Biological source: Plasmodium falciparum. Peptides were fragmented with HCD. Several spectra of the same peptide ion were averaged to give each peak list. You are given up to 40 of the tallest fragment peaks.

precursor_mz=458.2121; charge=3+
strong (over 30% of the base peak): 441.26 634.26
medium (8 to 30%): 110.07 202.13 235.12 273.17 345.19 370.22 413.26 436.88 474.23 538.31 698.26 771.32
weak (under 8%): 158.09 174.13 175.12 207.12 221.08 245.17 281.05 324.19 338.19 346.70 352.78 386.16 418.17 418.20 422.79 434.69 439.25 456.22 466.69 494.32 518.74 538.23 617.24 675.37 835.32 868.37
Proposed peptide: [iTRAQ4plex]-GAPAPHC[Carbamidomethyl]EM[Oxidation]SR - 0.99
Chemical formula: C52[13C]3H89N18[15N]O18S2
Monoisotopic mass: 1371.6145 Da
Matched intensity: 87%
Residues the ladder does not order: G1-A2, E8-S10
Annotation:
110.07	immonium H
158.09	y1-NH3
175.12	y1
207.12	int(PH-CO)
235.12	int(PH)
245.17	a2
273.17	b2
338.19	b6++
345.19	y3-CH4SO
370.22	b3
386.16	y6-CH4SO++
413.26	a4
418.17	y6++
418.20	b7++
434.69	y7-CH4SO++
436.88	prec-CH4SO+++
441.26	b4
466.69	y7++
474.23	y4-CH4SO
538.23	y4
538.31	b5
634.26	y5-CH4SO
675.37	b6
698.26	y5
771.32	y6-CH4SO
835.32	y6
868.37	y7-CH4SO